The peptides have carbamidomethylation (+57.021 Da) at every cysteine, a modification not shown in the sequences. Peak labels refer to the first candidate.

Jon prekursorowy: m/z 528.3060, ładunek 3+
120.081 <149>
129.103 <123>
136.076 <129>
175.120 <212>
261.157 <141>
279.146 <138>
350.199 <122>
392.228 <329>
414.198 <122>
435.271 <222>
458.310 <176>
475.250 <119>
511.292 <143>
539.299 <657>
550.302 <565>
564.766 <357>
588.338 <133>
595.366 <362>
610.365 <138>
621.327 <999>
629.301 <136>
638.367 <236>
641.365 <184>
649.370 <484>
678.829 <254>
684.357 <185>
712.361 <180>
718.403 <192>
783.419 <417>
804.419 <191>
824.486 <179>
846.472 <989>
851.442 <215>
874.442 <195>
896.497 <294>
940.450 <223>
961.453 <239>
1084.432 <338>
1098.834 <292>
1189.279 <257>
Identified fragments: y5 (621.327) | y7 (846.472) | b4 (539.299) | b3 (392.228) | b5 (638.367) | immonium F (120.081) | b2 (279.146) | immonium Y (136.076) | y1-H2O (129.103)
ID: [Formyl]-HILFVVPKPDVYK
Estimated confidence: strong, 85%
Could also be: none close
Modified residues: formylation on the N-terminus; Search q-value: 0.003; Protein: NAC domain-containing protein (BN1205_043715, A0A125YY49); Location: 76-88; Measured neutral mass: 1581.896 Da

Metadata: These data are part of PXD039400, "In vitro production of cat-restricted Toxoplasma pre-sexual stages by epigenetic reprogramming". Organisms in this study: Homo sapiens and Toxoplasma gondii RH. Experimental condition: strain: RH AP2XII-1 mAID / AP2XI-2 mAID; material: infected human foreskin fibroblast cells; genotype: AP2XII-1 and AP2XI-2 conditional double knockdown (auxin-inducible degron); treatment: indole-3-acetic acid (AP2 depletion); time: 48 h; medium: DMEM with 10% fetal bovine serum. Protease used: trypsin. Data were collected on Q Exactive HF.